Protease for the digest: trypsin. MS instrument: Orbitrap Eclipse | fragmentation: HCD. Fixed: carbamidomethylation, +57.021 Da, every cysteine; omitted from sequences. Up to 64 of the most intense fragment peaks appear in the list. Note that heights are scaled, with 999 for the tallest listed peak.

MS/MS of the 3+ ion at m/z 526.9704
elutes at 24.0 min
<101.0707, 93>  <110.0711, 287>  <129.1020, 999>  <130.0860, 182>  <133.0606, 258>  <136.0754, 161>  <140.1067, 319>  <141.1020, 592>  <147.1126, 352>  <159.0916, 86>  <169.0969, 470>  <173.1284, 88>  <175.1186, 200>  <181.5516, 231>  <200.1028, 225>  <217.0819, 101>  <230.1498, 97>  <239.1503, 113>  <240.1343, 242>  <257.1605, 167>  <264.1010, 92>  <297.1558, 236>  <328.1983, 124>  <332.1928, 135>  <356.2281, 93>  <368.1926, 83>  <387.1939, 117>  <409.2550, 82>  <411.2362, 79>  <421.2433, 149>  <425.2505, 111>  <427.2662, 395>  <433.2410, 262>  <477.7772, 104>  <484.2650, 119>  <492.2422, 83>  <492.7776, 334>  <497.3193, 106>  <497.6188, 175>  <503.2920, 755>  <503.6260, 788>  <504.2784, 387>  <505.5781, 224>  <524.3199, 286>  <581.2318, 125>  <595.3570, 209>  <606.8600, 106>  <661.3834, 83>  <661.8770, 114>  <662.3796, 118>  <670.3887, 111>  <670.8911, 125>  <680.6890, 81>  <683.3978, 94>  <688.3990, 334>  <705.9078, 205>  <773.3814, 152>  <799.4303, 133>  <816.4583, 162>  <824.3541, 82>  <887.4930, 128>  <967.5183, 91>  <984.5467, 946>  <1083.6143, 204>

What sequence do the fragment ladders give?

The 3+ precursor ion, m/z 526.9704, has neutral mass 1577.889 Da.

From the C-terminus, the y series, with water plus one proton (19.018) as its origin:
y1 147.1126: +128.0948 = K
y3 332.1928: +185.0802 = a mass that would fit A + N, or G + Q
y4 433.2410: +101.0482 = T
y5 504.2784: +71.0374 = A
y? 688.3990: +184.1206 = a mass that would fit A + L/I
y? 816.4583: +128.0593 = Q
y? 887.4930: +71.0347 = A
y? 984.5467: +97.0537 = P
y? 1083.6143: +99.0676 = V
Remaining mass between the last y ion and MH+: 495.28 = a gap, left open

The b series is read from the N-terminus and starts from a proton (1.007):
b2 169.0969: +168.0896 = a mass that would fit A + P
b3 240.1343: +71.0374 = A
b4 368.1926: +128.0583 = Q
b6 595.3570: +227.1644 = a mass that would fit K + V

b 368.1926 plus y 1083.6143 differs from the neutral mass plus two protons by 128.10 = K

These singly charged ions give only part of the sequence: <gap 168.0896>AQKVPAQ<gap 184.1206>AT<gap 185.0802>K.

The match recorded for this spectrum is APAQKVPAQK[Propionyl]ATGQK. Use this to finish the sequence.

- AP: calculated 168.090, observed 168.0896
- K[Propionyl]: calculated 184.121, observed 184.1206
- GQ: calculated 185.080, observed 185.0802
The whole peptide comes to 1577.889 Da, against 1577.889 measured.

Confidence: fairly confident, 90%
Identified fragments: imm. Q at 101.0707, y1-H2O at 129.1020, y1-NH3 at 130.0860, a2 at 141.1020, y1 at 147.1126, b2 at 169.0969, internal AQ at 200.1028, b3 at 240.1343, y2-H2O at 257.1605, internal PAQ at 297.1558, internal AQK at 328.1983, y3 at 332.1928, internal QKV at 356.2281, b4 at 368.1926, internal PAQK at 425.2505, internal AQKV at 427.2662, y4 at 433.2410, y9-NH3 2+ at 484.2650, y9 2+ at 492.7776, y14 3+ at 503.2920, y14 3+ isotope at 503.6260, y5 at 504.2784, internal PAQKV at 524.3199, b6 at 595.3570, y12-H2O 2+ at 661.3834, y12-NH3 2+ at 661.8770, y12-NH3 2+ isotope at 662.3796, y12 2+ at 670.3887, y12 2+ isotope at 670.8911, y6 at 688.3990, y13 2+ at 705.9078, y7-NH3 at 799.4303, y7 at 816.4583, y8 at 887.4930, y9-NH3 at 967.5183, y9 at 984.5467, y10 at 1083.6143